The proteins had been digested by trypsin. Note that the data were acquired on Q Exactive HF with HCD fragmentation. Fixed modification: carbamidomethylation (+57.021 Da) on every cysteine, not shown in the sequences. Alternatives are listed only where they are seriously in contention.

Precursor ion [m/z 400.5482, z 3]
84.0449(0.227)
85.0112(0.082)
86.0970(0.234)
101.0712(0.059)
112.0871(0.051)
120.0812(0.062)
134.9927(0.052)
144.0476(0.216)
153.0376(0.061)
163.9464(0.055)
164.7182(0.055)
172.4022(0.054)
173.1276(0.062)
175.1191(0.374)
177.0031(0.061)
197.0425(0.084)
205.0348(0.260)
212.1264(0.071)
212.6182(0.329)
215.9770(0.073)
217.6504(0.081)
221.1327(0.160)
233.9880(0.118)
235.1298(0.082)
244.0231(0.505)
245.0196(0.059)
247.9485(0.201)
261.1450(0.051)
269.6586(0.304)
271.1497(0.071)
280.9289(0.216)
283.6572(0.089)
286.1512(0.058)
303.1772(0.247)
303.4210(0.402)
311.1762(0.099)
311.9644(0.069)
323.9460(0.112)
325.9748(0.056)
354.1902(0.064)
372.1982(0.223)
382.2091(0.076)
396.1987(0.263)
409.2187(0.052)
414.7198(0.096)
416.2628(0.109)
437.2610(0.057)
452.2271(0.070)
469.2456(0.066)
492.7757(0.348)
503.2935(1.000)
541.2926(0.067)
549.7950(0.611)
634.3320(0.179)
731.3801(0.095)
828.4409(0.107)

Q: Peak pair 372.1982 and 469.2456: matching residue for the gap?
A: Observed 97.0474, residue mass 97.0528, matched to proline (P).

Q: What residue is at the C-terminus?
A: Residue: arginine (R).

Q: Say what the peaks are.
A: imm. Q-NH3 84.0449 | imm. L/I 86.0970 | imm. Q 101.0712 | imm. R-NH3 112.0871 | y1 175.1191 | b4++ 235.1298 | NR internal 271.1497 | b5++ 283.6572 | y2-NH3 286.1512 | y2 303.1772 | b3-H2O 354.1902 | b3 372.1982 | y7++ 414.7198 | y3 416.2628 | b4-NH3 452.2271 | b4 469.2456 | y8++ 492.7757 | y4 503.2935 | y9++ 549.7950 | y5 634.3320 | y6 731.3801 | y7 828.4409

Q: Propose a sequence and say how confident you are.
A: TNRPPMSLQR (prob. 99%)

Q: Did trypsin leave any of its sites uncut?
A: Zero missed sites.

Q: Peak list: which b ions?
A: b3, b4 and b5.